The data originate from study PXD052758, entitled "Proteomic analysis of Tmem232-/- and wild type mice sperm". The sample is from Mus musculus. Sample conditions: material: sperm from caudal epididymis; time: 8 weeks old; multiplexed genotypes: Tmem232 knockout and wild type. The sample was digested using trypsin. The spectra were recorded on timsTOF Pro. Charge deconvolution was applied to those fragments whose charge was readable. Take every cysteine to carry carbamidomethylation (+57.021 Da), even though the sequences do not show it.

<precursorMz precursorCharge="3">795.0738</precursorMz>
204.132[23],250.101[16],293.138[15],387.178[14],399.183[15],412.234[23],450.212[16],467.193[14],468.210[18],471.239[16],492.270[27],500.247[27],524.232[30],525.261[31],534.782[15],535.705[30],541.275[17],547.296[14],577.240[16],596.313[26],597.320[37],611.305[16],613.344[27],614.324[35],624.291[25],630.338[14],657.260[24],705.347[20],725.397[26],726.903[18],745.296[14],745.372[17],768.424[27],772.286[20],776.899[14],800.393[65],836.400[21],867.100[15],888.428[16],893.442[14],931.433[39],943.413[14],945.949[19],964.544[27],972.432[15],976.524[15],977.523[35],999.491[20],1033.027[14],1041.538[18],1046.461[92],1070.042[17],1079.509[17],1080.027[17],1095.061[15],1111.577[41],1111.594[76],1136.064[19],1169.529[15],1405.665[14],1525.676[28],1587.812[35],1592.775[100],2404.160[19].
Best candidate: IICRPQITELLDMGETTHQK
Estimated probability: 90%
Mods: only the fixed ones | Calculated mass: 2382.2036 Da | Precursor error: -1.7 ppm | Share of listed intensity explained: 28% | Taxon: Mus musculus
Fragment ions: 412.234 y3, 547.296 b9-H2O++, 596.313 y5-H2O, 614.324 y5, 726.903 b12++, 768.424 b6, 800.393 y7, 931.433 y8, 964.544 b8-H2O, 1046.461 y9, 1111.594 b9